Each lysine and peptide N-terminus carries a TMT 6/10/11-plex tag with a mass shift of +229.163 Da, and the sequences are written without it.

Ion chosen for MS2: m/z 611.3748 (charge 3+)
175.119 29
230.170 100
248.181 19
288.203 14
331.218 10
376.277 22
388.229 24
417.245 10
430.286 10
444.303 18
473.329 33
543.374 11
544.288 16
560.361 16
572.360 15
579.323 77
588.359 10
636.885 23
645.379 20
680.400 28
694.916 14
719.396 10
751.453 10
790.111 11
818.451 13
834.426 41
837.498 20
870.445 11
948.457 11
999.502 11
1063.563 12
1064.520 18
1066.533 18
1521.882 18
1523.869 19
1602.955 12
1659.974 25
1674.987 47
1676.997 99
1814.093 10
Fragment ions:
ion	m/z
cleaved tag	230.170
b1	331.218
y1	376.277
b2	444.303
y2	473.329
b3	543.374
y3	560.361
b6^2+	572.360
y6^2+	588.359
b7^2+	636.885
y7^2+	645.379
b8^2+	680.400
y8^2+	694.916
y9^2+	751.453
y5	818.451
Candidate: TLVNKEESPK (near certain, 99%)
Mods: only the fixed ones
Chemical formula: C73[13C]12H145N16[15N]3O24
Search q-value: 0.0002
Observed mass: 1831.103 Da
Order not shown by the fragments: none

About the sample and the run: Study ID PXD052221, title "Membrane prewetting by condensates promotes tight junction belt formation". Sample from Canis lupus familiaris. Proteolysis was carried out with trypsin. For these measurements the instrument was Orbitrap Fusion Lumos.